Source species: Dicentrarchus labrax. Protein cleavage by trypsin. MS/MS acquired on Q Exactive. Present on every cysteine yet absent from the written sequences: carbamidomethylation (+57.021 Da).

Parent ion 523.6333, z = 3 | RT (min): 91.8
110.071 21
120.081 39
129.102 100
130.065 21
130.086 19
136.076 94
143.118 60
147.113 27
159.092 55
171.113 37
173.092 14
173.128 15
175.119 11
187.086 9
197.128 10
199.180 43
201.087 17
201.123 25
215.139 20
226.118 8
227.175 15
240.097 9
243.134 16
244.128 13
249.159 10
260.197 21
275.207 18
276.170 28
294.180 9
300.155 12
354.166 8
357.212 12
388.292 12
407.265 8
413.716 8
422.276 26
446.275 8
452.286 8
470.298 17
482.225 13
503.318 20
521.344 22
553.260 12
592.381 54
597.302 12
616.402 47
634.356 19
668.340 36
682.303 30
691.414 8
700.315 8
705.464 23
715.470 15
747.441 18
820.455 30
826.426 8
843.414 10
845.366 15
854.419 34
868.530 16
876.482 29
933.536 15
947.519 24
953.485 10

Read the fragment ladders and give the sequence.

The precursor appears at m/z 523.6333 with charge 3+; its neutral mass is 1567.878 Da.

y series from the C-terminal end, starting value H2O + H+ (19.018):
y1 147.113: +128.095 = K
y2 260.197: +113.084 = L/I
y3 388.292: +128.095 = K
y4 503.318: +115.026 = D
y5 616.402: +113.084 = L/I
y6 715.470: +99.068 = V
The whole peptide (MH+) lies 853.42 above the last y ion, matching residues left unassigned

b ions read from the N-terminal end; the starting point is a proton (1.007):
b? 597.302: +596.295 = residues left unassigned
b? 668.340: +71.038 = A
b? 854.419: +186.079 = W
b? 953.485: +99.066 = V

The steps fix <gap 596.295>AWVLDKLK, where a mass stands for residues that they leave open. L stands for leucine or isoleucine, which have the same mass.

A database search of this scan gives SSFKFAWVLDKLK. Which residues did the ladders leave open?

596.295: SSFKF, 596.296 by calculation
Calculated mass 1567.876 Da; observed 1567.878 Da.

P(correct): 0.99
Fragment assignments: [(120.081, "immonium F"), (129.102, "y1-H2O+"), (130.086, "y1-NH3+"), (147.113, "y1+"), (159.092, "immonium W"), (260.197, "y2+"), (357.212, "internal LDK"), (388.292, "y3+"), (470.298, "internal LDKL"), (503.318, "y4+"), (597.302, "b5+"), (616.402, "y5+"), (668.340, "b6+"), (715.470, "y6+"), (826.426, "a7+"), (854.419, "b7+"), (953.485, "b8+")]
Likely interfering peptide: ILENGLLFK, 2+, precursor 523.82. Ions: b2+ 227.175, y2+ 294.180, y3+ 407.265, y6+ 691.414, y7+ 820.455, y8+ 933.536